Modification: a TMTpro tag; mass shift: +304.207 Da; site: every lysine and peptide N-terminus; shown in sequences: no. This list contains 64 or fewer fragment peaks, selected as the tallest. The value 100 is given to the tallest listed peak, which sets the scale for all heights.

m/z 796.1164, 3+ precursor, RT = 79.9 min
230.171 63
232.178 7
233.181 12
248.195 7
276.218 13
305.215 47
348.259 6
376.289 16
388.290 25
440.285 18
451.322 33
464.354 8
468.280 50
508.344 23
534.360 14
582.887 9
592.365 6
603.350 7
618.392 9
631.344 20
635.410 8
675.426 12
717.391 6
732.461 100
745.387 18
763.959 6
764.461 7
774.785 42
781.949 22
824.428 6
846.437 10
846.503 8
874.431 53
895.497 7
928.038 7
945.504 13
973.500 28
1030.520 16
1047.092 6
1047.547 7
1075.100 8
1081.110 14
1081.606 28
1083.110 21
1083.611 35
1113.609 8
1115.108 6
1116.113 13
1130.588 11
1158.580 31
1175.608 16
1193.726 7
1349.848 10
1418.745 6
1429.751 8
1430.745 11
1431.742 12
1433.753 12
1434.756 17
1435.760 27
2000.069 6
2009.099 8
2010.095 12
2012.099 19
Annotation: y1 +K at 451.322; b1 +Y at 468.280; b2 +Y at 631.344; b3 +N at 745.387; b4 +E at 874.431; b5 +V at 973.500; b6 +G at 1030.520; b7 +Q at 1158.580; y2-64 at 534.360; y3-64 at 635.410; y4-64 at 732.461; y7-64 at 1349.848; a1 at 440.285; a2 at 603.350; a3 at 717.391; a4 at 846.437; a5 at 945.504; a7 at 1130.588; prec-64^3+ at 774.785; internal-GQK at 618.392; tag ion at 305.215
Sequence: YYNEVGQKPTM[Oxidation]K
Est. probability: 0.99
Other possibilities: none close
Precursor error: +3.8 ppm
Share of listed intensity explained: 48%
Bonds covered: 8 of 11
Protein: Ferrochelatase, mitochondrial (Fech, P22315)
Protein positions: 208-219
Residues whose order the peaks leave open: K8-M11

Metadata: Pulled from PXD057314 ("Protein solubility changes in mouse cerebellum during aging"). Biological source: Mus musculus. The sample: run type: fraction series; material: cerebellum; fraction: 20. Digestion protease: trypsin. The instrument was Orbitrap Exploris 480, and the fragmentation method was HCD.